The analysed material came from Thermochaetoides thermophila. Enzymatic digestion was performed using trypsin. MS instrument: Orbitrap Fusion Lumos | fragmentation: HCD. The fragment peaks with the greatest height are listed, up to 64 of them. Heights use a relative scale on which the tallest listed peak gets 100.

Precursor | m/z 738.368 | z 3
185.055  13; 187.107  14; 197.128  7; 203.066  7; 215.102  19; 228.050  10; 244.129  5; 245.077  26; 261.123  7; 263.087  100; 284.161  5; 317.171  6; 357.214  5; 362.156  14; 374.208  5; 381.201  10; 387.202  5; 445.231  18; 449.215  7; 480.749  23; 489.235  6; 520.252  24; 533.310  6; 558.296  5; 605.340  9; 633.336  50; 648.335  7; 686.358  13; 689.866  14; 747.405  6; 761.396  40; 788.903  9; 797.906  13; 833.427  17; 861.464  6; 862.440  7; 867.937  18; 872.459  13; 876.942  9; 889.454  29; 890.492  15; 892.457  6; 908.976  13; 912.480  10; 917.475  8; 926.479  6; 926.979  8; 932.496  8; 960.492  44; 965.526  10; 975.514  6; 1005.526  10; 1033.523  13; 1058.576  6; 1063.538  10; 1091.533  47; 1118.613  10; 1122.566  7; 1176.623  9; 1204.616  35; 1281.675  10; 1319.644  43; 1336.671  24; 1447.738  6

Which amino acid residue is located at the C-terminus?
It is glutamate (E).

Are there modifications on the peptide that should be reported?
Nope.

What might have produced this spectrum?
RYEAIQQAMLDKFASVVDE (confident)

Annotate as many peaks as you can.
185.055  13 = unknown; 187.107  14 = internal-SV; 197.128  7 = unknown; 203.066  7 = unknown; 215.102  19 = internal-VD; 228.050  10 = unknown; 244.129  5 = internal-DK; 245.077  26 = y2-H2O; 261.123  7 = unknown; 263.087  100 = y2; 284.161  5 = unknown; 317.171  6 = b5^2; 357.214  5 = internal-LDK; 362.156  14 = y3; 374.208  5 = unknown; 381.201  10 = b6^2; 387.202  5 = unknown; 445.231  18 = b7^2; 449.215  7 = b3; 480.749  23 = b8^2; 489.235  6 = unknown; 520.252  24 = b4; 533.310  6 = unknown; 558.296  5 = unknown; 605.340  9 = a5; 633.336  50 = b5; 648.335  7 = unknown; 686.358  13 = unknown; 689.866  14 = unknown; 747.405  6 = unknown; 761.396  40 = b6; 788.903  9 = b13-H2O^2; 797.906  13 = b13^2; 833.427  17 = b14^2; 861.464  6 = a7; 862.440  7 = unknown; 867.937  18 = b15-H2O^2; 872.459  13 = unknown; 876.942  9 = b15^2; 889.454  29 = b7; 890.492  15 = unknown; 892.457  6 = unknown; 908.976  13 = unknown; 912.480  10 = unknown; 917.475  8 = b16-H2O^2; 926.479  6 = b16^2; 926.979  8 = b16^2 M+1; 932.496  8 = a8; 960.492  44 = b8; 965.526  10 = unknown; 975.514  6 = unknown; 1005.526  10 = unknown; 1033.523  13 = b18^2; 1058.576  6 = unknown; 1063.538  10 = a9; 1091.533  47 = b9; 1118.613  10 = unknown; 1122.566  7 = y10; 1176.623  9 = a10; 1204.616  35 = b10; 1281.675  10 = unknown; 1319.644  43 = b11; 1336.671  24 = unknown; 1447.738  6 = b12

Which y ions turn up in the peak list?
y2, y3 and y10.

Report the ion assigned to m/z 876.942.
Identity of m/z 876.942: b15^2 - the first 15 residues (RYEAIQQAMLDKFAS), charge 2+.

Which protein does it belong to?
V-type proton ATPase catalytic subunit A (CTHT_0027860, G0S792, Chaetomium thermophilum), residues 791 to 809.